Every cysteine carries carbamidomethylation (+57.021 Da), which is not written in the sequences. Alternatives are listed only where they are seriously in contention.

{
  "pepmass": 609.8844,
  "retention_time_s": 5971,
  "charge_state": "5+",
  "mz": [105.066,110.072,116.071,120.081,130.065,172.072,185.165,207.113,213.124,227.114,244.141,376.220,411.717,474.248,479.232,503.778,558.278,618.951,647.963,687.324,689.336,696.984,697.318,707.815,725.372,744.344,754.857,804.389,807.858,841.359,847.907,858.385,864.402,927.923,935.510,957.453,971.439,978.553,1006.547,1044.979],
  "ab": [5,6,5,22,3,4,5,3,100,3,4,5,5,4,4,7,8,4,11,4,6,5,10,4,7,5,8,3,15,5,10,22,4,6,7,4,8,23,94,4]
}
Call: SRWQEGNVFSCSVMHEALHNHYTQK
ID confidence: medium, 70%
Alternatives: SRWQQ(deam)GNVFSCSVMHEALHNHYTQK, very low, 20%
The evidence is split between these peptides.
Interpreted peaks under the best match: 110.072: imm H | 120.081: imm F | 227.114: b2-NH3 | 244.141: b2 | 376.220: y3 | 479.232: b8++ | 558.278: b4 | 618.951: y15+++ | 647.963: y16+++ | 687.324: b5 | 689.336: y11++ | 696.984: y17+++ | 697.318: y17+++ isotope | 744.344: b6 | 754.857: y12++ | 804.389: y13++ | 841.359: b7-NH3 | 847.907: y14++ | 858.385: b7 | 927.923: y15++ | 957.453: b8 | 971.439: y16++ | 1044.979: y17++

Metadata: In terms of species, the sample is from Homo sapiens. Recorded for this sample: material: stimulated saliva; extract: LysC and trypsin digest; method: nano-LC C18 reversed phase, Q Exactive HF, top12 DDA HCD. Cleaved with trypsin. Acquired with HCD fragmentation.